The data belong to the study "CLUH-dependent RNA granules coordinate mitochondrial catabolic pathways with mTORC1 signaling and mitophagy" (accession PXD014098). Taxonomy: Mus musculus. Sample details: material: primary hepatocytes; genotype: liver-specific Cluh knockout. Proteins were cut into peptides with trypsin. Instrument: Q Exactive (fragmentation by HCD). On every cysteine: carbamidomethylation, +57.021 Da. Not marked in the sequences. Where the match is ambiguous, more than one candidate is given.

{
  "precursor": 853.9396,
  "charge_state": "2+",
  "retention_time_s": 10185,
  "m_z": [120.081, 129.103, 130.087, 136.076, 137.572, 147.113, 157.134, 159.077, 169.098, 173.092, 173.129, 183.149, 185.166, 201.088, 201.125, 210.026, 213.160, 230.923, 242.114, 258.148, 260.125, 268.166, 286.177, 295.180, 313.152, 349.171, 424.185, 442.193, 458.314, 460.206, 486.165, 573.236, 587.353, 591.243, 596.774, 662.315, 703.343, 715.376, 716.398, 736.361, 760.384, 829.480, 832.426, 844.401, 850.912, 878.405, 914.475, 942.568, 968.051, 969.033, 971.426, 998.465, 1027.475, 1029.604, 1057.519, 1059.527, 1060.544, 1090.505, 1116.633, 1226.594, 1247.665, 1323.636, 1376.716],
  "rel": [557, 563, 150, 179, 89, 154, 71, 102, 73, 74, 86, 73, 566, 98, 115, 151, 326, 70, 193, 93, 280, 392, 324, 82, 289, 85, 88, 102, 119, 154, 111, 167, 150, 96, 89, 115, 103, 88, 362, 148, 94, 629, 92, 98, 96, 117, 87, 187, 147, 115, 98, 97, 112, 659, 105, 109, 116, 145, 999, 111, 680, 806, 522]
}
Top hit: TGTAEMSSILEERILG
Probability: 0.99
Alternative assignments: none
Modified residues: none
Molecular formula: C71H123N19O27S
Monoisotopic mass: 1705.8557 Da
Matched intensity: 48%
Bond coverage: 12 of 15
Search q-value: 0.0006
Taxon: Mus musculus
Termini: one end was not made by the enzyme
Order not fixed by the main ion series: T1-G2, I14-G16
Marked peaks: 159.077 (b2); 173.092 (internal TA); 173.129 (internal SI-CO); 201.088 (internal AE); 201.125 (internal SI); 242.114 (b3-H2O); 260.125 (b3); 313.152 (b4-H2O); 442.193 (b5-H2O); 458.314 (y4); 460.206 (b5); 573.236 (b6-H2O); 587.353 (y5); 591.243 (b6); 703.343 (b13²⁺); 715.376 (y13-H2O²⁺); 716.398 (y6); 829.480 (y7); 878.405 (b9); 942.568 (y8); 1029.604 (y9); 1116.633 (y10); 1247.665 (y11); 1376.716 (y12)